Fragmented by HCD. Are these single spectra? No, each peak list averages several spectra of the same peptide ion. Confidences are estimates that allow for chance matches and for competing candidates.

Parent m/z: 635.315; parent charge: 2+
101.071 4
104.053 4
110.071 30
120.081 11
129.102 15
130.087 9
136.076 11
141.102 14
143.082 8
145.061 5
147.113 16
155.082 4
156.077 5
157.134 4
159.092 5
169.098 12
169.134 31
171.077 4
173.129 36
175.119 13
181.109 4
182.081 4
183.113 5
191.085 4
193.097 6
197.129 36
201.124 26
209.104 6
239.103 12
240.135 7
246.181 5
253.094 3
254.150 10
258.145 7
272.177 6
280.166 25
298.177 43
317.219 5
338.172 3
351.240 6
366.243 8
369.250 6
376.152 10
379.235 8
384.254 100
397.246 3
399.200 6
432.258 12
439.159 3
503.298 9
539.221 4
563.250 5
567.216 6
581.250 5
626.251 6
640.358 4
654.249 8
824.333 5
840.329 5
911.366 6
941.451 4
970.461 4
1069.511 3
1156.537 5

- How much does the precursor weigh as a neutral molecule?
  1268.615 Da; that is (m/z − 1.00728) times 2.

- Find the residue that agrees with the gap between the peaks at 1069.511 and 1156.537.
  The residue mass of serine (S) is 87.032, which matches the gap of 87.026.

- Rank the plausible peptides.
  ISGADDAHWAVK
Confidence: very high
Lower-ranked matches: none found

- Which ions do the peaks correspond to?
  m/z 110.071: imm. H
m/z 129.102: y1-18
m/z 130.087: y1-17
m/z 147.113: y1
m/z 159.092: imm. W
m/z 173.129: a2
m/z 183.113: b2-18
m/z 201.124: b2
m/z 240.135: b3-18
m/z 246.181: y2
m/z 258.145: b3
m/z 317.219: y3
m/z 439.159: internal DDAH
m/z 503.298: y4
m/z 640.358: y5
m/z 941.451: y8
m/z 1069.511: y10
m/z 1156.537: y11

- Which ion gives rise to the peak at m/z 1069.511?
  The peak at m/z 1069.511 comes from y10, that is, the last 10 residues (GADDAHWAVK), charge 1+.

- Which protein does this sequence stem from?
  Ion-translocating oxidoreductase complex subunit G (rsxG, P77285), residues 150 to 161.

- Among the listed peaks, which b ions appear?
  b2 and b3.